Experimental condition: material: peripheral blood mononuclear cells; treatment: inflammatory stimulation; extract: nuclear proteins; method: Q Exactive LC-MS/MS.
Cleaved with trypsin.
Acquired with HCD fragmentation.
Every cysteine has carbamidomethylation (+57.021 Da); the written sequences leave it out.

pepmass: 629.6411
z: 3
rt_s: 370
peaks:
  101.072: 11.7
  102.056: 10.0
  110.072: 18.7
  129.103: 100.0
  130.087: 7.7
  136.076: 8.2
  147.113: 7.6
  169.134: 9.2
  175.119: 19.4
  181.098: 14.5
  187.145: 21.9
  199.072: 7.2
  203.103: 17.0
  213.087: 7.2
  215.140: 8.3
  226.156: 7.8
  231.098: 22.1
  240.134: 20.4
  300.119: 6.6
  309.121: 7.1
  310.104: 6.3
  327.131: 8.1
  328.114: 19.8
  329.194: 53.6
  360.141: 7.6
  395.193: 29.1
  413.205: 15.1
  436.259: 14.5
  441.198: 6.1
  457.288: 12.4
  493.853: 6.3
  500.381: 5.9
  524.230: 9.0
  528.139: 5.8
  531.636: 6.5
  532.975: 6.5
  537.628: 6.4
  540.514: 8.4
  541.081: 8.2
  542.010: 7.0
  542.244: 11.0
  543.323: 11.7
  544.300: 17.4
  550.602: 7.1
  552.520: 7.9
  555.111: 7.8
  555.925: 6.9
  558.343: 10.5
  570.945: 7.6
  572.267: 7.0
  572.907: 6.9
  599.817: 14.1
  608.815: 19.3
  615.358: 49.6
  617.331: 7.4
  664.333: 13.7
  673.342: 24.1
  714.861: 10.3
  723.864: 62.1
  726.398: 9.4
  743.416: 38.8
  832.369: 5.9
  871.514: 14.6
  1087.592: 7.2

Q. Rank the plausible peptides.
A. (-17.03)-QDTITEESEKQGTKPGR, 99%

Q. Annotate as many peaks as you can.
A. imm(Q) 101.072; imm(E) 102.056; y1 175.119; int TI-CO 187.145; a2 199.072; int TE-CO 203.103; int TE-H2O 213.087; int TI 215.140; int KP 226.156; int TE 231.098; a3 300.119; b3-H2O 310.104; b3 328.114; y3 329.194; int TEE 360.141; a4 413.205; y8^2 436.259; b4 441.198; y4 457.288; b5-H2O 524.230; b5 542.244; y10^2 544.300; y11-H2O^2 599.817; y11^2 608.815; y6 615.358; y12-H2O^2 664.333; y12^2 673.342; y13-H2O^2 714.861; y13^2 723.864; y7 743.416; y8 871.514; y10 1087.592

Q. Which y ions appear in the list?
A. y1, y3, y4, y6, y7, y8, y10, y11, y12 and y13.

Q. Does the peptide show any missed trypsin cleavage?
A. Total missed: 1 (after K10).

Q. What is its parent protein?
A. Pre-mRNA cleavage complex 2 protein Pcf11 (PCF11, O94913), residues 457 to 473.